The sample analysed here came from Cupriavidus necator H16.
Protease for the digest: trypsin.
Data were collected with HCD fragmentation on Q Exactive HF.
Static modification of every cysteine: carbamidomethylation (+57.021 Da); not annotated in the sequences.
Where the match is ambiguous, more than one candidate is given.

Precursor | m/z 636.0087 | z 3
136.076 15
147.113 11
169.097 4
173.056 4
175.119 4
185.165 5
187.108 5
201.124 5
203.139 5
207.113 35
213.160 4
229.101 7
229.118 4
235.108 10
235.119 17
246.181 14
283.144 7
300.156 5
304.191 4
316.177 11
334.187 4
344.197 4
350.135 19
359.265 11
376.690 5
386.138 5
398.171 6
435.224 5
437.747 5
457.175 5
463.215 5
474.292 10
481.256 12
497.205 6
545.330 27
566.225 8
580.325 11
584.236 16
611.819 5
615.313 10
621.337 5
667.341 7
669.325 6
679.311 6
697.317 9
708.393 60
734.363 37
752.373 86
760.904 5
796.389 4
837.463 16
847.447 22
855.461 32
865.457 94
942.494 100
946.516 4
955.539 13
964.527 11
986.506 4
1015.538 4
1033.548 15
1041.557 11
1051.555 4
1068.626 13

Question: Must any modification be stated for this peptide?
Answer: None to report.

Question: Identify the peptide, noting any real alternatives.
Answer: HPVFVGDLVSFYADIVK, very high, 99%

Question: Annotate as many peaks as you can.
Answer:
  147.11 y1
  246.18 y2
  359.27 y3
  474.29 y4
  545.33 y5
  708.39 y6
  855.46 y7
  942.49 y8
  1041.56 y9
  235.12 b2
  334.19 b3
  481.26 b4
  580.33 b5
  752.37 b7
  376.69 b7(2+)
  865.46 b8
  964.53 b9
  1051.56 b10
  316.18 b3-H2O
  734.36 b7-H2O
  847.45 b8-H2O
  946.52 b9-H2O
  1033.55 b10-H2O
  837.46 a8
  169.10 internal VS-H2O
  173.06 internal GD
  185.17 internal LV-CO
  187.11 internal VS
  201.12 internal DL-CO
  207.11 internal SF-CO
  213.16 internal LV
  229.12 internal DL
  235.11 internal SF
  300.16 internal ADI
  344.20 internal PVF
  350.14 internal YAD
  398.17 internal SFY
  463.22 internal YADI
  497.21 internal FYAD
  615.31 internal PVFVGD
  136.08 imm Y

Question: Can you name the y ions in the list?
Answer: y1, y2, y3, y4, y5, y6, y7, y8 and y9.

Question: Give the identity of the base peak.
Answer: At m/z 942.494: y8, corresponding to the last 8 residues (SFYADIVK), charge 1+.

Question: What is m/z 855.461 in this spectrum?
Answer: Identity of m/z 855.461: y7 - the last 7 residues (FYADIVK), charge 1+.

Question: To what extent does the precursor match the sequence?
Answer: The calculated value is m/z 636.0085, and the resulting error is +0.3 ppm.